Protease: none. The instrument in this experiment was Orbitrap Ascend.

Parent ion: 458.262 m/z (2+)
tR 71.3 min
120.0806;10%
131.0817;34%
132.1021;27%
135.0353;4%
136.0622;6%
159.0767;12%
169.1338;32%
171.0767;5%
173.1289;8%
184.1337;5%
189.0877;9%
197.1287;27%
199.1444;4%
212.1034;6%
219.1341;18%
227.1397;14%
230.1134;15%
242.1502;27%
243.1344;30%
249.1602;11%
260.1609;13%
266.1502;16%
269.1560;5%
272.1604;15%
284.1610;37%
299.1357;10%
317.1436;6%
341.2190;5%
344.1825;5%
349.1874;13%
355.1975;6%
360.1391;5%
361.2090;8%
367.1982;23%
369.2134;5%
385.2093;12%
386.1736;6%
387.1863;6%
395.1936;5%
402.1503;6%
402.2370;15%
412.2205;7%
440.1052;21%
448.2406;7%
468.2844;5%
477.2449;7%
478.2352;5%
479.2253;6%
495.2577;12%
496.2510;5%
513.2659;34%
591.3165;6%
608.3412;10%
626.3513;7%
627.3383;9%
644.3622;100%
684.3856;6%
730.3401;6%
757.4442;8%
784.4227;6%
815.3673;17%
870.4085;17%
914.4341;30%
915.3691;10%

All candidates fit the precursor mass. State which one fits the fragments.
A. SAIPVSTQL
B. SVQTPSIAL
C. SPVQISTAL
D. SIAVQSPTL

(A)

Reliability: near certain, 99%
Peak labels:
132.1021,y1 +L
260.1609,y2 +Q
361.2090,y3 +T
448.2406,y4 +S
644.3622,y6 +PV
757.4442,y7 +I
159.0767,b2 +SA
272.1604,b3 +I
369.2134,b4 +P
468.2844,b5 +V
784.4227,b8 +STQ
242.1502,y2-H2O
243.1344,y2-NH3
344.1825,y3-NH3
626.3513,y6-H2O
627.3383,y6-NH3
131.0817,a2
341.2190,a4
266.1502,internal-PVS-H2O
284.1610,internal-PVS
299.1357,internal-STQ-H2O
317.1436,internal-STQ
385.2093,internal-PVST
513.2659,internal-PVSTQ